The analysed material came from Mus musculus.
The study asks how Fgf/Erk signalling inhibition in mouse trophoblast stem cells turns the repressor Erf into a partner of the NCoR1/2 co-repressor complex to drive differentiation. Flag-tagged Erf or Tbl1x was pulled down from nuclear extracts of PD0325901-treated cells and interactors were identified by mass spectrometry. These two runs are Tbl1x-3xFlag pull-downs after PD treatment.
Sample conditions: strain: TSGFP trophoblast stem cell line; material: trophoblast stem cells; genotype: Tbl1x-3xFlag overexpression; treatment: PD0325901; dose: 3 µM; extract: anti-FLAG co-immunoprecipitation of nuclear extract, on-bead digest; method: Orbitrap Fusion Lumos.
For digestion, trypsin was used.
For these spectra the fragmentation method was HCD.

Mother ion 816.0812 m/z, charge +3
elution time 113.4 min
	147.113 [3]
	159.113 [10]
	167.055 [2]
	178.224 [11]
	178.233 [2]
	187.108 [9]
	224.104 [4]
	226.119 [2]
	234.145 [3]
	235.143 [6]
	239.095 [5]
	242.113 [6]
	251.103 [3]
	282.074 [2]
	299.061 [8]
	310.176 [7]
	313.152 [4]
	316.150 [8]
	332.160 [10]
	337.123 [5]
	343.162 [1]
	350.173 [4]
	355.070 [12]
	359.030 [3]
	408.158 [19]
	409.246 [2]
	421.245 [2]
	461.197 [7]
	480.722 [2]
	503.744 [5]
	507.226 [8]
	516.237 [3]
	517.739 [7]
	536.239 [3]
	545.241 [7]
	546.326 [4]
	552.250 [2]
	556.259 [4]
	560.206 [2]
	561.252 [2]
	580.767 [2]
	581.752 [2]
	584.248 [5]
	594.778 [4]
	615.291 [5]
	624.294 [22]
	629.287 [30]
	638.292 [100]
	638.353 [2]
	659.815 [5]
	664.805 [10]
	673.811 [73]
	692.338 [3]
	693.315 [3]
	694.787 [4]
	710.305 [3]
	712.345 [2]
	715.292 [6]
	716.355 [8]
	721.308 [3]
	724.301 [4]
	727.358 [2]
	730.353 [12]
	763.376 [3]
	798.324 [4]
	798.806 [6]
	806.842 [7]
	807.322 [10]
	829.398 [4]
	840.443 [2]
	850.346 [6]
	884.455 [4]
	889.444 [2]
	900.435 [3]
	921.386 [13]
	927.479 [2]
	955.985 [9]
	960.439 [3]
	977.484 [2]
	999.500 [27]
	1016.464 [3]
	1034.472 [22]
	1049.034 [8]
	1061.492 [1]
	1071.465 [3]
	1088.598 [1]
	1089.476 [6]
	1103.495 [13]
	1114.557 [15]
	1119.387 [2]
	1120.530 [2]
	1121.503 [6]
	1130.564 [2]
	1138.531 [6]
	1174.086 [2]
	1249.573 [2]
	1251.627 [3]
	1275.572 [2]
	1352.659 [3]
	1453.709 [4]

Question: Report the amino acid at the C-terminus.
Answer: Lysine, symbol K.

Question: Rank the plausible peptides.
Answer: VSYVSGSSLLTTHPQPMDQASLK
Probability: 0.99

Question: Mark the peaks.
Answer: [(999.500, "y19(2+)"), (1114.557, "y10"), (159.113, "a2"), (332.160, "b3-H2O"), (955.985, "y18(2+)"), (187.108, "b2"), (1049.034, "y20(2+)"), (1453.709, "y13"), (350.173, "b3"), (546.326, "y5"), (147.113, "y1"), (1251.627, "y11"), (1352.659, "y12"), (927.479, "y17(2+)"), (840.443, "y15(2+)"), (889.444, "y8"), (1130.564, "y21(2+)"), (727.358, "y13(2+)"), (1174.086, "y22(2+)")]